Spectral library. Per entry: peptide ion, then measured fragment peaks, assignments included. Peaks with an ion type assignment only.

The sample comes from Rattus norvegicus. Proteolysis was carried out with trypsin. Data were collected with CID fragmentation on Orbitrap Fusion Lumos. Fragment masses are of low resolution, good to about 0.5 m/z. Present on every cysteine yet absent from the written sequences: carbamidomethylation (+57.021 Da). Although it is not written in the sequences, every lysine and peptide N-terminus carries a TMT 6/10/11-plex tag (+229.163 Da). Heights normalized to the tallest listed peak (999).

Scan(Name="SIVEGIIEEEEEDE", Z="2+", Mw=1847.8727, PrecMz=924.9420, mass=np.array([430.23, 529.32, 650.23, 658.40, 761.23, 779.23, 780.22, 828.49, 908.32, 909.50, 941.57, 1021.45, 1070.62, 1191.45, 1199.72, 1320.62, 1328.75, 1419.66, 1457.84]), y=np.array([114, 264, 185, 292, 193, 228, 106, 979, 759, 215, 999, 757, 632, 181, 590, 214, 274, 195, 131]), annotation=["b2", "b3", "y5", "b4", "y6-H2O", "y6", "y6 13C", "b6", "y7", "y7 13C", "b7", "y8", "b8", "y10", "b9", "y11", "b10", "y12", "b11"])
Reliability: firm, 99%

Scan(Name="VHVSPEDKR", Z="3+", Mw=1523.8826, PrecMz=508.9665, mass=np.array([175.08, 266.79, 326.82, 329.27, 437.22, 466.38, 497.45, 503.14, 532.31, 565.23, 599.03, 652.36, 653.35, 676.04, 878.48, 993.48, 994.46]), y=np.array([41, 999, 46, 64, 40, 88, 73, 294, 48, 53, 219, 77, 38, 134, 31, 298, 170]), annotation=["y1", "y2^2+", "b4^2+", "b1", "y5^2+", "b2", "b7^2+", "precursor-H2O^3+", "y2", "b3", "y8^2+", "b4", "b4 13C", "b8^2+", "b6", "b7", "b7 13C"])
Reliability: firm, 99%

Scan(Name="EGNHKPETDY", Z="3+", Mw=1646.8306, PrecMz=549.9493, mass=np.array([489.75, 512.85, 544.13, 606.20, 624.24, 625.18]), y=np.array([290, 999, 111, 23, 285, 56]), annotation=["b9^3+", "b5^2+", "precursor-H2O^3+", "y5-H2O", "y5", "y5 13C"])
Reliability: firm, 99%

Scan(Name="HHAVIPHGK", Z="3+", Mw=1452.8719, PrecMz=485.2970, mass=np.array([285.67, 288.23, 334.28, 337.83, 367.28, 376.17, 390.81, 394.38, 433.19, 544.36, 570.34, 575.35, 667.43, 668.45, 674.46, 787.49, 788.44]), y=np.array([338, 378, 809, 819, 91, 100, 154, 636, 552, 139, 162, 86, 786, 211, 279, 999, 270]), annotation=["y3^2+", "b3^2+", "y4^2+", "b4^2+", "b1", "y1", "y5^2+", "b5^2+", "y2", "y8^2+", "y3", "b3", "y4", "y4 13C", "b4", "b5", "b5 13C"])
Reliability: firm, 99%

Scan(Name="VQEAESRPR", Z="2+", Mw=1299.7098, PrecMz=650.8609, mass=np.array([272.15, 329.30, 457.19, 497.23, 515.28, 586.28, 626.32, 642.11, 786.39, 972.52, 1029.53]), y=np.array([42, 52, 24, 118, 194, 121, 33, 999, 214, 51, 60]), annotation=["y2", "b1", "b2", "y4-H2O", "y4", "b3", "y5-H2O", "precursor-H2O^2+", "b5", "y8", "b7"])
Reliability: firm, 99%